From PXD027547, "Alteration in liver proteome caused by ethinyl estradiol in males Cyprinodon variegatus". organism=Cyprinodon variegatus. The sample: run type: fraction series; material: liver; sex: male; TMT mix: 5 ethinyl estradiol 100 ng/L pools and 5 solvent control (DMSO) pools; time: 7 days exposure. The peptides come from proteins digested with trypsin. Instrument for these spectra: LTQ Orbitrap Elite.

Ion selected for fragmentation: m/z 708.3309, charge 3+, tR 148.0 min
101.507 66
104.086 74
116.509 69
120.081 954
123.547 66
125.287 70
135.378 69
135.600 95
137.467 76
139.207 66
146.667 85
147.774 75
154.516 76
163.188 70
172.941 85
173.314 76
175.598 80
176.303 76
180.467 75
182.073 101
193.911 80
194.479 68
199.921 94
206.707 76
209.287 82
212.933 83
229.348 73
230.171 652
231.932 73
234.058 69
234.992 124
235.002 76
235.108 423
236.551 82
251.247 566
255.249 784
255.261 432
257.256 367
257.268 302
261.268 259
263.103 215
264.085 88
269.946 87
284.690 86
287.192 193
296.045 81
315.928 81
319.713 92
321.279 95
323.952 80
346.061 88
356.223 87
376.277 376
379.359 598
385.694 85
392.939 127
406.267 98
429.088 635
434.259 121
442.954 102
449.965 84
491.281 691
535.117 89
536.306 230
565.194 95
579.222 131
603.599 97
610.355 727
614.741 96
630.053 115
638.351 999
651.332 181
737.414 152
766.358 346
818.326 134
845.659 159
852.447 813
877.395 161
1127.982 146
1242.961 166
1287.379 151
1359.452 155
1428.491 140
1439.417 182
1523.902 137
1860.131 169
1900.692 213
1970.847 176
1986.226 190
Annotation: y1 (376.277), y2 (536.306), y3 (651.332), y4 (766.358), b1 (287.192), b2 (434.259), b3 (491.281), b4 (638.351), b5 (737.414), b6 (852.447), y5-H2O (877.395), a2 (406.267), a4 (610.355), F immonium (120.081), cleaved tag (230.171)
Likeliest peptide: [+229.1629]-GFGFVDFDNEDDC[+57.0215]K[+229.1629]
Confidence: confident
Molecular formula: C88[13C]8H137N19[15N]2O31S
Theoretical neutral mass: 2121.9719 Da
Precursor mass error: -0.5 ppm
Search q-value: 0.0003
Order not shown by the fragments: F7-E10